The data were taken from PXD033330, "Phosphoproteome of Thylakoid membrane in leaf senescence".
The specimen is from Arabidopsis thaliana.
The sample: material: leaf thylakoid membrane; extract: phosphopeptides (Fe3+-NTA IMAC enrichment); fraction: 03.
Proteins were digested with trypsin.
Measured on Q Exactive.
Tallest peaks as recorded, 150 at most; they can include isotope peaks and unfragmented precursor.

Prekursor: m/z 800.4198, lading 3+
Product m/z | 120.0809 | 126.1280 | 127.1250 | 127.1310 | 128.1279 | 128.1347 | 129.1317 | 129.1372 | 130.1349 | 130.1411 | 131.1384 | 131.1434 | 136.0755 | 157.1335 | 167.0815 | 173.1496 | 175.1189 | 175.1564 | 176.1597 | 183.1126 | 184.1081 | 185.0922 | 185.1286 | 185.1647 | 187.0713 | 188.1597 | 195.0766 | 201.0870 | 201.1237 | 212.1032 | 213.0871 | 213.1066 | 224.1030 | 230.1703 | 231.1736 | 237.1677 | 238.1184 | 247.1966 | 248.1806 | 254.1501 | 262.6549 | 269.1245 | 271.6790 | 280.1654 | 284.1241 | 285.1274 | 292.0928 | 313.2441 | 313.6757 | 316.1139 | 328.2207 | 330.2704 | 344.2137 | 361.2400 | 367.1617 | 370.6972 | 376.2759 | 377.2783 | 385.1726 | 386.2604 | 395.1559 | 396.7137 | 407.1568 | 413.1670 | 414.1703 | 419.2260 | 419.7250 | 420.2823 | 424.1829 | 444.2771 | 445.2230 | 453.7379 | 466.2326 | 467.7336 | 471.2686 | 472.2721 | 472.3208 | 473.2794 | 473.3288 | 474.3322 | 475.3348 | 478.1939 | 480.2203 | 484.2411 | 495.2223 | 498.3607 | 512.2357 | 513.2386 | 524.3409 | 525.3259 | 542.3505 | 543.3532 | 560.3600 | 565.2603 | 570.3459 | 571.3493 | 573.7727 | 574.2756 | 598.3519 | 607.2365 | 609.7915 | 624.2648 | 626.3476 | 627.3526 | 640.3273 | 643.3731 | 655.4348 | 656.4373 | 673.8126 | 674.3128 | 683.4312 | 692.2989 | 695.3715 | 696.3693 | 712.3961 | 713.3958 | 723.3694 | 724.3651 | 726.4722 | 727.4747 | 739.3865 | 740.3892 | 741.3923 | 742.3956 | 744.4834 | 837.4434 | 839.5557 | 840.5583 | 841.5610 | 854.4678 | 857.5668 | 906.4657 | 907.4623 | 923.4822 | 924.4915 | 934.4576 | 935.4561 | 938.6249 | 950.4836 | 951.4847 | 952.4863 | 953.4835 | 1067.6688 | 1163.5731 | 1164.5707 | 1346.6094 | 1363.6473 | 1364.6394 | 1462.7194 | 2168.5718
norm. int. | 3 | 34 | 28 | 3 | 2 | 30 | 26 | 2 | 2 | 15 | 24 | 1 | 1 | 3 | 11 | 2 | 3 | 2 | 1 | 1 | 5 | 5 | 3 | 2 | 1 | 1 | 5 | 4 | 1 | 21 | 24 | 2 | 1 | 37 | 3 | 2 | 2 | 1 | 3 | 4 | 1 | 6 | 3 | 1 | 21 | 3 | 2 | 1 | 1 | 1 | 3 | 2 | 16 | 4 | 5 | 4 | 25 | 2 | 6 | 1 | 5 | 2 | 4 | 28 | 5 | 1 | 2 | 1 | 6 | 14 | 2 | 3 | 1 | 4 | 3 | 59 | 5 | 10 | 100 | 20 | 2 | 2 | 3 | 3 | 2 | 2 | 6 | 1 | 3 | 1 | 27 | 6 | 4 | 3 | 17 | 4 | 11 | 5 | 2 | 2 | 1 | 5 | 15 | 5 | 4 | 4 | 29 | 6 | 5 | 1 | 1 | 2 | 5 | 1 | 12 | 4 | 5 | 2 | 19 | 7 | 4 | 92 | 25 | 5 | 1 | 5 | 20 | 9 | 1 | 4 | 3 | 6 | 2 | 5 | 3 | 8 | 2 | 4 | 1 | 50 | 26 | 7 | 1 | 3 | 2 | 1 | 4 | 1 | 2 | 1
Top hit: (+229.16)-NQPGNPNPDAEVIALS(+79.97)PK(+229.16)
Match confidence: confident
Next best: none
Modified residues: a TMT 6/10/11-plex tag on the N-terminus, phosphorylation on S16 and a TMT 6/10/11-plex tag on K18; Elemental formula: C96[13C]8H170N25[15N]2O35P; Theoretical neutral mass: 2398.2299 Da; Error: +3.2 ppm; Explained intensity: 83%; Backbone bonds with an ion: 12 of 17; Measured neutral mass: 2398.238 Da; Order not shown by the fragments: P3-G4, P8-D9, A10-E11, I13-L15
Fragment annotation: 126.1280 tag reporter | 127.1250 tag reporter | 127.1310 tag reporter | 128.1279 tag reporter | 128.1347 tag reporter | 129.1317 tag reporter | 129.1372 tag reporter | 130.1349 tag reporter | 130.1411 tag reporter | 131.1384 tag reporter | 131.1434 tag reporter | 157.1335 int IA-CO | 184.1081 int NP-CO | 185.0922 int PD-CO | 185.1286 int IA | 187.0713 int DA | 201.0870 int AE | 212.1032 int NP | 213.0871 int PD | 213.1066 int NP isotope | 230.1703 cleaved tag | 231.1736 cleaved tag isotope | 237.1677 y2++ | 269.1245 int PGN | 271.6790 y3-H3PO4++ | 284.1241 int PDA | 285.1274 int PDA isotope | 316.1139 int DAE | 328.2207 y4-H3PO4++ | 344.2137 b1+ | 376.2759 y1+ | 377.2783 y1+ isotope | 413.1670 int PDAE | 414.1703 int PDAE isotope | 420.2823 y6-H3PO4++ | 424.1829 int PNPD | 444.2771 a2+ | 472.2721 b2+ | 473.2794 b2+ isotope | 473.3288 y2+ | 474.3322 y2+ isotope | 475.3348 y2+ 2nd isotope | 480.2203 int PGNPN | 495.2223 int PNPDA | 512.2357 int PDAEV | 513.2386 int PDAEV isotope | 542.3505 y3-H3PO4+ | 543.3532 y3-H3PO4+ isotope | 598.3519 a4+ | 624.2648 int PNPDAE | 626.3476 b4+ | 627.3526 b4+ isotope | 640.3273 y3+ | 655.4348 y4-H3PO4+ | 656.4373 y4-H3PO4+ isotope | 712.3961 a5+ | 713.3958 a5+ isotope | 723.3694 b5-NH3+ | 726.4722 y5-H3PO4+ | 727.4747 y5-H3PO4+ isotope | 740.3892 b5+ | 741.3923 b5+ isotope | 742.3956 b5+ 2nd isotope | 837.4434 b6+ | 839.5557 y6-H3PO4+ | 840.5583 y6-H3PO4+ isotope | 841.5610 y6-H3PO4+ 2nd isotope | 934.4576 b7-NH3+ | 935.4561 b7-NH3+ isotope | 938.6249 y7-H3PO4+ | 951.4847 b7+ | 952.4863 b7+ isotope | 953.4835 b7+ 2nd isotope | 1067.6688 y8-H3PO4+ | 1163.5731 b9+ | 1164.5707 b9+ isotope | 1346.6094 b11-NH3+ | 1363.6473 b11+ | 1364.6394 b11+ isotope | 1462.7194 b12+